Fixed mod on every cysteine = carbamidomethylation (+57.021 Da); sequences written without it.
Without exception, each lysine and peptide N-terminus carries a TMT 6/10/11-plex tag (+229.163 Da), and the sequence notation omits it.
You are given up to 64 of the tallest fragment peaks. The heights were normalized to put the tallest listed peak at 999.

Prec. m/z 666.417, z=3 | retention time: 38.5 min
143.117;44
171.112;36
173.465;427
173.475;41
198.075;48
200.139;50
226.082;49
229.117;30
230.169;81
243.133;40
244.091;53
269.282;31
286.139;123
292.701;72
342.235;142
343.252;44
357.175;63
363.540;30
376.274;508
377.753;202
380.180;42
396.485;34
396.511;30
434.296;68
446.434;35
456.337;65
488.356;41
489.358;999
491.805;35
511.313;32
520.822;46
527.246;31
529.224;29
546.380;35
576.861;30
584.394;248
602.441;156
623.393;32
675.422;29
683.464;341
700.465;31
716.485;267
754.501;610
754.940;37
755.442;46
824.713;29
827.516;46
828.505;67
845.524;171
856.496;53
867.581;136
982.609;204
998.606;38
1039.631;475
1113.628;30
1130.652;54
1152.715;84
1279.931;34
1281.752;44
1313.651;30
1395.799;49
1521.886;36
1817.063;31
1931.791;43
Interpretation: IIQVALDGLENILK (0.99)
Modified residues: only the fixed ones | Matched intensity: 72% | Protein match: Importin subunit alpha (CTHT_0052900, G0SDT2) | Position in protein: 438-451 | Order taken from the database: none
Annotated peaks:
int VA-CO 143.117
int VA 171.112
int EN-H2O 226.082
int LD 229.117
cleaved tag 230.169
int LE 243.133
int EN 244.091
int LDG 286.139
b1 343.252
int LEN 357.175
y1 376.274
b2 456.337
y2 489.358
b3 584.394
y3 602.441
b4 683.464
y4 716.485
b5 754.501
y5-H2O 827.516
y5-NH3 828.505
y5 845.524
b6 867.581
b7 982.609
y7-NH3 998.606
b8 1039.631
y8-NH3 1113.628
y8 1130.652
b9 1152.715
b10 1281.752
b11 1395.799

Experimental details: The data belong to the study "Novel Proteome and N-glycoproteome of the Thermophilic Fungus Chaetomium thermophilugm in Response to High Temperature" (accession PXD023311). The material is from Thermochaetoides thermophila. Conditions of this sample: strain: CGMCC 3.17990; material: mycelium; medium: CCM medium; time: 3 days growth; temperature: 30, 50 and 55 °C mixed in one TMT set; fraction: 2. For digestion, trypsin was used. The instrument in this experiment was Q Exactive Plus; ions were fragmented by HCD.